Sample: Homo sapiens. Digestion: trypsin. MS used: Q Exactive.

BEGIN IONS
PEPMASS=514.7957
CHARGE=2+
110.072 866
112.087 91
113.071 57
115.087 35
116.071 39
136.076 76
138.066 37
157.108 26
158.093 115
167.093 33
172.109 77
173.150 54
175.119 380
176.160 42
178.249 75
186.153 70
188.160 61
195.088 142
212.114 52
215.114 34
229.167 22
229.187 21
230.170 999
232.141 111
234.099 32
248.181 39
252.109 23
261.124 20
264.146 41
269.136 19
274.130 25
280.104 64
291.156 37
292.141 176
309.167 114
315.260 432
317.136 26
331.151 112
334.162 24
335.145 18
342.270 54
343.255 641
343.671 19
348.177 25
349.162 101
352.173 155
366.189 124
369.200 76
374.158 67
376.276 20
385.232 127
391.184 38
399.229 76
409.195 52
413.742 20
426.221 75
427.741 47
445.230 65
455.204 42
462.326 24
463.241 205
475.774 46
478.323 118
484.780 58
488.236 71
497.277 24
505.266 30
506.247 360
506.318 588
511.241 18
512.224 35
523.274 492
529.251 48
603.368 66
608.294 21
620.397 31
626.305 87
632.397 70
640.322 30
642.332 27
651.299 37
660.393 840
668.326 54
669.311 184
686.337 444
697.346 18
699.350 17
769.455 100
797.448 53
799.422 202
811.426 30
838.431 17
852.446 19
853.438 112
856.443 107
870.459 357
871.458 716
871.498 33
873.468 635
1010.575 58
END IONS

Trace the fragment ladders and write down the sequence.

The neutral mass is 1027.577 Da for the 2+ precursor at m/z 514.7957.

y series, C-terminal residue first, counted from water plus a proton (19.018):
y1 175.119: +156.101 = R
y2 232.141: +57.022 = G
y3 369.200: +137.059 = H
y4 426.221: +57.021 = G
y5 523.274: +97.053 = P
y6 686.337: +163.063 = Y
From: last y ion; to: whole peptide (MH+); difference: 342.25 = L/I with the terminal +229.16

b series, reading in from the N-terminus, initial value a proton (1.007):
b1 343.255: +342.248 = L/I with the terminal +229.16
b2 506.318: +163.063 = Y
b3 603.368: +97.050 = P
b4 660.393: +57.025 = G
b5 797.448: +137.055 = H
What is left from the last b ion to MH+ less water: 213.13 = a gap that could be G + R, or N + V

Calculated mass 1027.577 Da; matched peptide [+229.1629]-IYPGHGR. Telling L from I takes more than these masses.

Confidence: very strong
Fragment matches: 175.119 y1 | 232.141 y2 | 369.200 y3 | 426.221 y4 | 523.274 y5 | 686.337 y6 | 343.671 y6 2+ | 343.255 b1 | 506.318 b2 | 603.368 b3 | 660.393 b4 | 797.448 b5 | 399.229 b5 2+ | 427.741 b6 2+ | 157.108 y1-H2O | 158.093 y1-NH3 | 215.114 y2-NH3 | 352.173 y3-NH3 | 409.195 y4-NH3 | 506.247 y5-NH3 | 669.311 y6-NH3 | 315.260 a1 | 478.323 a2 | 632.397 a4 | 769.455 a5 | 167.093 int GH-CO | 195.088 int GH | 252.109 int GHG | 261.124 int YP | 292.141 int PGH | 349.162 int PGHG | 455.204 int YPGH | 110.072 H immonium | 112.087 R-NH3 immonium | 136.076 Y immonium | 230.170 cleaved tag